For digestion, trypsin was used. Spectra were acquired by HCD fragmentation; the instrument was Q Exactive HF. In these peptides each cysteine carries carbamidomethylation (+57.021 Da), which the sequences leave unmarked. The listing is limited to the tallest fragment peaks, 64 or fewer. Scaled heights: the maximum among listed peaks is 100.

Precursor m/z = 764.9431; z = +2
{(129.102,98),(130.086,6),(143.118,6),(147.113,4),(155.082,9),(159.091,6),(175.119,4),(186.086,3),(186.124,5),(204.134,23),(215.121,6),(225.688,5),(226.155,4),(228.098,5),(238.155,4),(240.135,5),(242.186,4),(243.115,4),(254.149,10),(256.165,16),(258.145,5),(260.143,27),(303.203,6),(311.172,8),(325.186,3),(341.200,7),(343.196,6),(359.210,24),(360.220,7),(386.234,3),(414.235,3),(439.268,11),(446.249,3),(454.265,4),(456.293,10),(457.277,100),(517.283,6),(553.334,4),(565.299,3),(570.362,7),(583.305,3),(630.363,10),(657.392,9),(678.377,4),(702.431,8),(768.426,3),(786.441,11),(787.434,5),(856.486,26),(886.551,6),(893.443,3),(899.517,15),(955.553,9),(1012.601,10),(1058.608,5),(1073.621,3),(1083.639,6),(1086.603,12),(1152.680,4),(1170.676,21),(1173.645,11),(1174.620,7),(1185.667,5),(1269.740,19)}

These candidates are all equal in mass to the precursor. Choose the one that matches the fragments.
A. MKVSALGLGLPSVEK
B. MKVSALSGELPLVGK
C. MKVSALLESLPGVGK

Final answer: C, MKVSALLESLPGVGK.

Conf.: 99%
Marked peaks: y1-H2O (129.102), y1-NH3 (130.086), y1 (147.113), PG internal (155.082), y2-H2O (186.124), y2 (204.134), VSA-H2O internal (240.135), b2-NH3 (243.115), PGV internal (254.149), VSA internal (258.145), b2 (260.143), y3 (303.203), PGVG internal (311.172), b3-H2O (341.200), y4-NH3 (343.196), b3 (359.210), y4 (360.220), b4 (446.249), y5 (457.277), b5 (517.283), y6-NH3 (553.334), y6 (570.362), b6 (630.363), y7 (657.392), y8-H2O (768.426), y8 (786.441), y9 (899.517), y10 (1012.601), y11 (1083.639), y12-H2O (1152.680), y12 (1170.676), y13 (1269.740)